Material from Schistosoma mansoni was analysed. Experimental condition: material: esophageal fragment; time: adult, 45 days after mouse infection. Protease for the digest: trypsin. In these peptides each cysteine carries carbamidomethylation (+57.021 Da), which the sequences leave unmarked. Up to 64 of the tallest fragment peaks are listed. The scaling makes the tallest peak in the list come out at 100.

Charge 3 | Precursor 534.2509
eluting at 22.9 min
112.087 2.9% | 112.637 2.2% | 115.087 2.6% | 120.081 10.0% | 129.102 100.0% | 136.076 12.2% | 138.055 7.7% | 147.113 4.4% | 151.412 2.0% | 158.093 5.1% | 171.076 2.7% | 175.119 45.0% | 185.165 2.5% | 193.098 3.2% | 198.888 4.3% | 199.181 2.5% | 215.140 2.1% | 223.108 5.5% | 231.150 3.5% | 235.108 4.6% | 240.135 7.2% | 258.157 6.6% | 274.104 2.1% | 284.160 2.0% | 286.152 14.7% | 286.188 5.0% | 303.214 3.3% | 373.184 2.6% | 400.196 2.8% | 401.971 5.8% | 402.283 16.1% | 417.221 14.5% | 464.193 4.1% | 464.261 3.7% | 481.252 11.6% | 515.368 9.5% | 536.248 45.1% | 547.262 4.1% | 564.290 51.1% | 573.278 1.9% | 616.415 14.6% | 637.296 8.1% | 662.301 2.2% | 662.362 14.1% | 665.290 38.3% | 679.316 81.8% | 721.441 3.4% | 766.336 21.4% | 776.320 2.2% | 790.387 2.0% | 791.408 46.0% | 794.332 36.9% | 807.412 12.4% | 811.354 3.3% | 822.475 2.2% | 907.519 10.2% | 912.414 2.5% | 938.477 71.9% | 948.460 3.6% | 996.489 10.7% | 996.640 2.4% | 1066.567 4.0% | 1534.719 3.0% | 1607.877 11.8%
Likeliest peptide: TRYDEEKDFNQR
Confidence: firm, 99%
Modified residues: none | Mass error: +1.9 ppm | Explained intensity: 49% | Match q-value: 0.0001 | Taxon: Schistosoma mansoni | Observed mass: 1599.731 Da | Residues whose order the peaks leave open: T1-R2, Y3-D4, N10-Q11
Annotation:
y(1): 175.12
y(3): 417.22
y(4): 564.29
y(5): 679.32
y(6): 807.41
b(2): 258.16
b(4): 536.25
b(5): 665.29
b(6): 794.33
y(1)-NH3: 158.09
y(2)-NH3: 286.15
y(3)-NH3: 400.20
y(4)-NH3: 547.26
y(6)-NH3: 790.39
b(6)-H2O: 776.32
a(5): 637.30
a(6): 766.34
immonium R-NH3: 112.09
immonium F: 120.08
immonium Y: 136.08